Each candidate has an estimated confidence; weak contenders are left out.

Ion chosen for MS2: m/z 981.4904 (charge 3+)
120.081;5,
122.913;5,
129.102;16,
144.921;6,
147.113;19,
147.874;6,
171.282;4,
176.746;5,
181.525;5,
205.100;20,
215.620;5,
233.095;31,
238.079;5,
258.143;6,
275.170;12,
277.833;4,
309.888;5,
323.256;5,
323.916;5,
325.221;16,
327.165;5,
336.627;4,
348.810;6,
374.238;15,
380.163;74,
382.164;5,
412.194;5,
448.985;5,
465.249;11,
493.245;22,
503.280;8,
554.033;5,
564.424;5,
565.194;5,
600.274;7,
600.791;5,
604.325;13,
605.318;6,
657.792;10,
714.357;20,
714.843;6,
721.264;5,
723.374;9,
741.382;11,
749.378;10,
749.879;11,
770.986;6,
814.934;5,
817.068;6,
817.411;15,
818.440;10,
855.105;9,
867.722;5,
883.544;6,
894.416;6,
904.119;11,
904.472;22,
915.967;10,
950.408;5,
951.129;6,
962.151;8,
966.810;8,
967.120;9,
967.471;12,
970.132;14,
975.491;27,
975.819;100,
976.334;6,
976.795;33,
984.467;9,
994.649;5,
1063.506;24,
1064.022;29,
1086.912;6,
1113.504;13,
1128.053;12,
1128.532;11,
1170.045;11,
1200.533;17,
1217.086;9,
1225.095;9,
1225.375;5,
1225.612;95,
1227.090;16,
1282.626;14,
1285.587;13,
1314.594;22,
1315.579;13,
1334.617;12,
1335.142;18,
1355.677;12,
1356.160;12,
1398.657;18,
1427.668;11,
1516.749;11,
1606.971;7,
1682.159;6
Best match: TMFLPVKPLESNSALNSQ(+0.98)NEHTEVQK, strong, 90%
Monoisotopic mass: 2941.4491 Da
Error: +0.1 ppm
Intensity explained: 59%
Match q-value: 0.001
Organism: Schizosaccharomyces pombe
Order not fixed by the main ion series: T1-M2, P5-K7, P8-A14, N19-E20
Marked peaks:
y1 147.113
y2 275.170
y3 374.238
y4 503.280
y5 604.325
y6 741.382
y8 984.467
y9 1113.504
y10 1200.533
y11 1314.594
y11++ 657.792
y12 1427.668
y19++ 1063.506
y22++ 1225.612
y23+++ 855.105
y24++ 1355.677
y24+++ 904.119
b2 233.095
b3 380.163
b4 493.245
b15++ 814.934
b21++ 1170.045
b24++ 1334.617
b25++ 1398.657
y1-H2O 129.102
y2-NH3 258.143
y6-H2O 723.374
y22-NH3++ 1217.086
b13-NH3++ 714.357
b14-H2O++ 749.378
b14-NH3++ 749.879
a2 205.100
a4 465.249
precursor-H2O+++ 975.491
precursor-NH3+++ 975.819
internal-PVK 325.221
imm. F 120.081

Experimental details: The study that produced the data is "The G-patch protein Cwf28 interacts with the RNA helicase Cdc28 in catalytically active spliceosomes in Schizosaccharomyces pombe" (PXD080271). Species: Schizosaccharomyces pombe. Sample conditions: strain: h- cwf28-TAP::KanMX4; genotype: Cwf28 C-terminally TAP-tagged; material: tandem affinity purification eluate from cells; treatment: bait: Cwf28-TAP; medium: YE + 5S, 32 °C; extract: tandem affinity purification, tryptic digest. Protein digestion was performed with trypsin. Recorded with HCD fragmentation (instrument: LTQ Orbitrap Elite).